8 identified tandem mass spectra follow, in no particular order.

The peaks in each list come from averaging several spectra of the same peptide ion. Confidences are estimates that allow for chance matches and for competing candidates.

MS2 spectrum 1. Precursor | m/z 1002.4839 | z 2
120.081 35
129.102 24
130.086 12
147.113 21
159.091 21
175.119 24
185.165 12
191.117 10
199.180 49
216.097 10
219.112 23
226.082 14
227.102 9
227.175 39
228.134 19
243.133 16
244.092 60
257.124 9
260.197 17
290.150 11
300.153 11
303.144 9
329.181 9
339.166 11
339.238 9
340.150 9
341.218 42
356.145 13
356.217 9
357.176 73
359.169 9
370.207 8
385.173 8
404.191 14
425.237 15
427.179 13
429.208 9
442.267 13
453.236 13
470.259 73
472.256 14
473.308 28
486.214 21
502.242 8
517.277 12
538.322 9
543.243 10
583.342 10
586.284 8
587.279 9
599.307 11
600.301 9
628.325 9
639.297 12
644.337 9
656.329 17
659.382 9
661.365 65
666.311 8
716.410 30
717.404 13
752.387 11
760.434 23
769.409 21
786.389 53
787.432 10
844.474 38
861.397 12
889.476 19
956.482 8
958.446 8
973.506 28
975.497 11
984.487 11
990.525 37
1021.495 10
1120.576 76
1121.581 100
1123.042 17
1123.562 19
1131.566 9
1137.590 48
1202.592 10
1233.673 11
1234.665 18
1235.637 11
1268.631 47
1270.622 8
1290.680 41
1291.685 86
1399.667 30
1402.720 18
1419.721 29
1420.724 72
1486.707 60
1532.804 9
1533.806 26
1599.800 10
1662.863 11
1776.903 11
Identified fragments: 175.119 y1 +R; 661.365 y5; 760.434 y6 +V; 889.476 y7 +E; 990.525 y8 +T; 1137.590 y9 +F; 1268.631 y10 +M; 1399.667 y11 +M; 1486.707 y12 +S; 1599.800 y13 +L; 219.112 b2 +FA; 290.150 b3 +A; 644.337 y5-NH3; 973.506 y8-NH3; 587.279 b6-H2O; 191.117 a2; 300.153 int(AN(deam)L); 120.081 Imm-F
Best candidate: FAAN(deam)LSMMFTEVPFIER
Estimated probability: 0.99
Also possible: none found
Theoretical neutral mass: 2002.9533 Da

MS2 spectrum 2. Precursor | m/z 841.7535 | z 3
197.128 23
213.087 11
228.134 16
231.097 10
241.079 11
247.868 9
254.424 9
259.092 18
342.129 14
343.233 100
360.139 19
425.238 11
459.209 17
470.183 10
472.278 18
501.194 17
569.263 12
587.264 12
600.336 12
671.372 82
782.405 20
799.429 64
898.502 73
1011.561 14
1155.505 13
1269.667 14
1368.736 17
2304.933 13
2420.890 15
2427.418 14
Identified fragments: 343.233 y3 +PVK; 472.278 y4 +E; 600.336 y5 +Q; 671.372 y6 +A; 799.429 y7 +Q; 898.502 y8 +V; 1269.667 y11 +EEI; 1368.736 y12 +V; 231.097 b2 +ET; 360.139 b3 +E; 459.209 b4 +V; 587.264 b5 +Q; 1155.505 b10; 782.405 y7-NH3; 213.087 b2-H2O; 342.129 b3-H2O; 569.263 b5-H2O; 197.128 int(PV); 228.134 int(VQ); 241.079 int(EE-H2O); 259.092 int(EE); 425.238 int(PVVE); 470.183 int(N(deam)EQP); 501.194 int(QN(deam)EQ)
Best candidate: ETEVQN(deam)EQPVVEEIVQAQEPVK
Estimated probability: 0.99
Also possible: none found
Theoretical neutral mass: 2522.2388 Da

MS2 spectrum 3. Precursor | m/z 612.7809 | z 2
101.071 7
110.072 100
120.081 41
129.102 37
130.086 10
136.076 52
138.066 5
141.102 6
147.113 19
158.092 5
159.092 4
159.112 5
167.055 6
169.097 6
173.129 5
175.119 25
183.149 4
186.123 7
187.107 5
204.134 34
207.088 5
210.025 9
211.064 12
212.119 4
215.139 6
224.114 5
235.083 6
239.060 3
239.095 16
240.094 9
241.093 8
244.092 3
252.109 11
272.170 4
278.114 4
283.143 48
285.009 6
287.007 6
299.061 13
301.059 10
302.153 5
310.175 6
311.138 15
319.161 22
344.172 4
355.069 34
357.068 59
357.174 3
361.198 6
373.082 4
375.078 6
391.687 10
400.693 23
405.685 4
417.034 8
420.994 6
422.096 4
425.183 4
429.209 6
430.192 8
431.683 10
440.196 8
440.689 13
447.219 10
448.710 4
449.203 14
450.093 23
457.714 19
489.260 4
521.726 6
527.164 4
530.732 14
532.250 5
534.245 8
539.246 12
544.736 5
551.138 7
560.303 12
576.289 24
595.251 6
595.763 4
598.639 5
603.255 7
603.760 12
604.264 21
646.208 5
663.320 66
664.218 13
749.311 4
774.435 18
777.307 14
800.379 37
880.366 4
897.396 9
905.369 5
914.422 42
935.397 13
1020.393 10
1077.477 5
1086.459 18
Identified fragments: 175.119 y1 +R; 361.198 y2 +W; 489.260 y3 +Q; 576.289 y4 +S; 663.320 y5 +S; 800.379 y6 +H; 400.693 y6 2+; 914.422 y7 +N; 457.714 y7 2+; 1077.477 y8 +Y; 539.246 y8 2+; 311.138 b2 +FY; 425.183 b3 +N; 158.092 y1-NH3; 344.172 y2-NH3; 391.687 y6-H2O 2+; 897.396 y7-NH3; 448.710 y7-H2O 2+; 449.203 y7-NH3 2+; 530.732 y8-NH3 2+; 283.143 a2; 604.264 p-NH3 2+; 224.114 int(NH-CO); 252.109 int(NH); 278.114 int(YN); 101.071 Imm-Q; 110.072 Imm-H; 120.081 Imm-F; 136.076 Imm-Y; 159.092 Imm-W
Best candidate: FYNHSSQWR
Estimated probability: 0.99
Also possible: none found
Theoretical neutral mass: 1223.5472 Da

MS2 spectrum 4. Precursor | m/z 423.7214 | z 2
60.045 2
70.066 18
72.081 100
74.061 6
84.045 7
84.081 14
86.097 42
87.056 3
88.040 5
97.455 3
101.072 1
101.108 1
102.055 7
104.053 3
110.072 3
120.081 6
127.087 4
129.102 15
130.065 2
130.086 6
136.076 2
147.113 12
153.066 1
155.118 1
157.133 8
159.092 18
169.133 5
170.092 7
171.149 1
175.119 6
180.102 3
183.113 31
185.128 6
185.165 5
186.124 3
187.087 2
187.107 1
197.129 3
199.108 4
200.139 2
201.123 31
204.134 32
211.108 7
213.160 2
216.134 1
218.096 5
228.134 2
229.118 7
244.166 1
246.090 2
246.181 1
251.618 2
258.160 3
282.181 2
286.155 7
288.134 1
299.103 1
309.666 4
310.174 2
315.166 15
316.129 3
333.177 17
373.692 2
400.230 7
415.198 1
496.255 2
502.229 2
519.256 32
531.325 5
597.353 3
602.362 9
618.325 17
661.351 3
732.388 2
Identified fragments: 147.113 y1 +K; 204.134 y2 +G; 333.177 y3 +E; 519.256 y4 +W; 618.325 y5 +V; 309.666 y5 2+; 229.118 b2 +EV; 129.102 y1-H2O; 130.086 y1-NH3; 186.124 y2-H2O; 187.107 y2-NH3; 315.166 y3-H2O; 502.229 y4-NH3; 251.618 y4-NH3 2+; 211.108 b2-H2O; 310.174 b3-H2O; 496.255 b4-H2O; 102.055 a1; 201.123 a2; 258.160 int(VW-CO); 286.155 int(VW); 288.134 int(WE-CO); 316.129 int(WE); 415.198 int(VWE); 72.081 Imm-V; 84.045 Imm-E-H2O; 84.081 Imm-K-NH3; 101.108 Imm-K; 159.092 Imm-W
Best candidate: EVVWEGK
Estimated probability: 0.99
Also possible: none found
Theoretical neutral mass: 845.4283 Da

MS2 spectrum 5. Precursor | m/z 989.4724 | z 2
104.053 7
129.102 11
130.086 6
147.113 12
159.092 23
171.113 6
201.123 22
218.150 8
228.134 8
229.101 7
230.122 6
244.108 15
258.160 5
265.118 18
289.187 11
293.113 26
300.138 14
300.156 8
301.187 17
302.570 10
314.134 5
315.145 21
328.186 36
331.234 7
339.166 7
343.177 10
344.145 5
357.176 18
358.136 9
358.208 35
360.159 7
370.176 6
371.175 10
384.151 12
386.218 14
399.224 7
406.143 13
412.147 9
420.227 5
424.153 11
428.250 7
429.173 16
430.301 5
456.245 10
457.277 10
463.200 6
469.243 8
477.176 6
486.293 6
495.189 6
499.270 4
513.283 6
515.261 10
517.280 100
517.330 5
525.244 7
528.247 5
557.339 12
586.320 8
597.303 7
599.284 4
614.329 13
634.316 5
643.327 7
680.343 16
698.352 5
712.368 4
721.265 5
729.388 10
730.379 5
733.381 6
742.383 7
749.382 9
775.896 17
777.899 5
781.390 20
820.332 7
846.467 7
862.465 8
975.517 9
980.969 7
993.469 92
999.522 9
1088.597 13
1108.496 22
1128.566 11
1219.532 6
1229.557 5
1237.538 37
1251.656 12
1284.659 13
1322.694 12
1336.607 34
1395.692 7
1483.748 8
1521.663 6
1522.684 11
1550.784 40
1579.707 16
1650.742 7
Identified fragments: 147.113 y1 +K; 301.187 y3 +PG; 358.208 y4 +G; 457.277 y5 +V; 586.320 y6 +E; 749.382 y7 +Y; 862.465 y8 +L; 999.522 y9 +H; 1128.566 y10 +E; 1284.659 y12 +GV; 1483.748 y14 +AQ; 742.383 y14 2+; 777.899 y15 2+ +A; 293.113 b2 +EY; 424.153 b3 +M; 495.189 b4 +A; 1229.557 b11; 1521.663 b13 +YE; 129.102 y1-H2O; 130.086 y1-NH3; 634.316 y12-NH3 2+; 1395.692 y13-NH3; 698.352 y13-NH3 2+; 733.381 y14-H2O 2+; 406.143 b3-H2O; 477.176 b4-H2O; 265.118 a2; 104.053 Imm-M
Best candidate: EYMAAQGVEHLYEVGPGK
Estimated probability: 0.99
Also possible: none found
Theoretical neutral mass: 1976.9302 Da
Probable second peptide in the scan: VEVAGWVEDPDTYPMAAK, 2+, precursor 989.47. Ions: 218.150 y2; 289.187 y3; 328.186 b3; 399.224 b4; 420.227 y4; 456.245 b5; 517.280 y5; 680.343 y6; 781.390 y7; 993.469 y9; 1108.496 y10; 1237.538 y11; 1336.607 y12; 1522.684 y13; 1579.707 y14; 1650.742 y15

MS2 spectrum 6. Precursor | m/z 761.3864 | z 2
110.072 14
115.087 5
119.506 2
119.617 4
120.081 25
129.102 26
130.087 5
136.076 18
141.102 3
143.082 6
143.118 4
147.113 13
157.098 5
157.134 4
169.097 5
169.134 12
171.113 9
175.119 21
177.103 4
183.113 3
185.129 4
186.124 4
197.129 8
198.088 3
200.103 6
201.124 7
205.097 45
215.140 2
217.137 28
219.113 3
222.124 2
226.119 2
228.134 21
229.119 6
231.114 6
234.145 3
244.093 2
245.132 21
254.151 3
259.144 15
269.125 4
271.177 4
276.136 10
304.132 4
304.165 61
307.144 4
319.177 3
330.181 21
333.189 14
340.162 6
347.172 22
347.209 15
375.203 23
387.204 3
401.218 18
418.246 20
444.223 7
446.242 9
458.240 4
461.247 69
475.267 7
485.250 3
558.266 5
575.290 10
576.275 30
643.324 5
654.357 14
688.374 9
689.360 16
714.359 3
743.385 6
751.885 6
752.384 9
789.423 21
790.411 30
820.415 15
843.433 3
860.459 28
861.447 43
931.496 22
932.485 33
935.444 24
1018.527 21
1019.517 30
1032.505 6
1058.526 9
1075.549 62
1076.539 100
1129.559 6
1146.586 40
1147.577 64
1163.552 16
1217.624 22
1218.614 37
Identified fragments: 175.119 y1 +R; 333.189 y3 +GT; 461.247 y4 +Q; 576.275 y5 +N(deam); 689.360 y6 +L; 790.411 y7 +T; 861.447 y8 +A; 932.485 y9 +A; 1019.517 y10 +S; 1076.539 y11 +G; 1147.577 y12 +A; 1218.614 y13 +A; 205.097 b2 +FG; 304.165 b3 +V; 375.203 b4 +A; 446.242 b5 +A; 259.144 y2-NH3; 444.223 y4-NH3; 558.266 y5-H2O; 843.433 y8-H2O; 1058.526 y11-H2O; 1129.559 y12-H2O; 485.250 b6-H2O; 643.324 b8-H2O; 714.359 b9-H2O; 177.103 a2; 347.209 a4; 418.246 a5; 752.384 p-H2O 2+; 115.087 int(AA-CO); 129.102 int(GV-CO); 143.082 int(AA); 143.118 int(VA-CO); 157.098 int(GV); 171.113 int(VA); 197.129 int(TL-H2O); 200.103 int(AAG); 201.124 int(LN(deam)-CO); 215.140 int(TL); 228.134 int(GVA); 229.119 int(LN(deam)); 244.093 int(N(deam)Q); 120.081 Imm-F
Best candidate: FGVAAGSAATLN(deam)QGTR
Estimated probability: 0.99
Also possible: none found
Theoretical neutral mass: 1520.7583 Da

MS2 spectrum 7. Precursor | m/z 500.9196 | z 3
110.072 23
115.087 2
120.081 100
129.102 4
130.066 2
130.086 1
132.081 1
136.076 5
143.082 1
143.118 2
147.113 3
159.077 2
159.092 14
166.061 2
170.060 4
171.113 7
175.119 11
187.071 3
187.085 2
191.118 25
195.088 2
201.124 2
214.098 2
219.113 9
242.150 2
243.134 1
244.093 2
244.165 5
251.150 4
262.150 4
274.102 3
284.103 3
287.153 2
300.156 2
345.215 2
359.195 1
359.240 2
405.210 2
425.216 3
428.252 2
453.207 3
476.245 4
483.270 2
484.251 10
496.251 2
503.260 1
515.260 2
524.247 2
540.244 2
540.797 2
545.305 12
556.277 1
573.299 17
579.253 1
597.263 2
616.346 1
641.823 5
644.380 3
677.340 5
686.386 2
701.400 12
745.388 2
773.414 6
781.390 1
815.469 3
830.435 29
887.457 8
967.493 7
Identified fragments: 175.119 y1 +R; 405.210 y3 +TE; 476.245 y4 +A; 573.299 y5 +P; 287.153 y5 2+; 686.386 y6 +L; 773.414 y7 +S; 830.435 y8 +G; 967.493 y9 +H; 484.251 y9 2+; 540.797 y10 2+ +I; 641.823 y12 2+ +SD; 677.340 y13 2+ +A; 219.113 b2 +FA; 556.277 y5-NH3; 191.118 a2; 159.077 int(AS); 195.088 int(HG); 201.124 int(SL); 251.150 int(IH); 274.102 int(ASD); 453.207 int(SDIH); 110.072 Imm-H; 120.081 Imm-F
Best candidate: FASDIHGSLPATER
Estimated probability: 0.99
Also possible: none found
Theoretical neutral mass: 1499.7369 Da

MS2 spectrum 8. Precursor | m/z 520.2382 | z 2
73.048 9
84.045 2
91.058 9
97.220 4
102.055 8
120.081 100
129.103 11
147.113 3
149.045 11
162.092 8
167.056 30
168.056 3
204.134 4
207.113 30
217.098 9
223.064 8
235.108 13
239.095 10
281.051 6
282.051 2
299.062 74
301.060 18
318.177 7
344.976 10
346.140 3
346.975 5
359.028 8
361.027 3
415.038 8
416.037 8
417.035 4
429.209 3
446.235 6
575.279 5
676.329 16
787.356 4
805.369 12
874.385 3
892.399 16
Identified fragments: 147.113 y1 +K; 204.134 y2 +G; 318.177 y3 +N; 446.235 y4 +Q; 575.279 y5 +E; 676.329 y6 +T; 805.369 y7 +E; 892.399 y8 +S; 235.108 b2 +FS; 129.103 y1-H2O; 429.209 y4-NH3; 787.356 y7-H2O; 874.385 y8-H2O; 217.098 b2-H2O; 346.140 b3-H2O; 207.113 a2; 84.045 Imm-E-H2O; 102.055 Imm-E; 120.081 Imm-F
Best candidate: FSETEQNGK
Estimated probability: 0.99
Also possible: none found
Theoretical neutral mass: 1038.4618 Da

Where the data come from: The specimen is from Escherichia coli. Peptide fragmentation: HCD.